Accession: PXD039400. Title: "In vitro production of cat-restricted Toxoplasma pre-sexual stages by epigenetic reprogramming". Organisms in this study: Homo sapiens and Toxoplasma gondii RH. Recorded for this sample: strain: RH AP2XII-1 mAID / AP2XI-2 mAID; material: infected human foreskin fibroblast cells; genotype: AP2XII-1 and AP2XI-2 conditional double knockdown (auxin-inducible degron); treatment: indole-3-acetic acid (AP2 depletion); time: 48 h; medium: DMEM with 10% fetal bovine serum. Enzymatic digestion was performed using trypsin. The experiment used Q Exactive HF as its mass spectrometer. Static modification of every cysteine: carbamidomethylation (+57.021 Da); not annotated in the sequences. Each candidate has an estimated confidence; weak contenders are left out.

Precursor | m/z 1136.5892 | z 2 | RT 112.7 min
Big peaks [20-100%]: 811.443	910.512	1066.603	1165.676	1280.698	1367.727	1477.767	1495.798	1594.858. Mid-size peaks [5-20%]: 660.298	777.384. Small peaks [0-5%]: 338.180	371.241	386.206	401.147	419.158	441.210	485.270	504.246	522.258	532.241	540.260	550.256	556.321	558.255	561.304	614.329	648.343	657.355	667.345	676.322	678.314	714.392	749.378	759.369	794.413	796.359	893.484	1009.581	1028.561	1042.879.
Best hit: EYSGLQVQSDVGVVPGTNAPVR (near certain)
Calculated mass: 2271.1495 Da
Matched intensity: 94%
Species: Toxoplasma gondii
Measured neutral mass: 2271.164 Da
Annotated peaks: 371.241 y3, 386.206 internal SGLQ, 419.158 b4-H2O, 441.210 internal PGTNA, 522.258 a5, 532.241 b5-H2O, 550.256 b5, 556.321 y5, 660.298 b6-H2O, 678.314 b6, 714.392 y7, 759.369 b7-H2O, 777.384 b7, 794.413 y8-NH3, 811.443 y8, 893.484 y9-NH3, 910.512 y9, 1009.581 y10, 1066.603 y11, 1165.676 y12, 1280.698 y13, 1367.727 y14, 1477.767 y15-H2O, 1495.798 y15, 1594.858 y16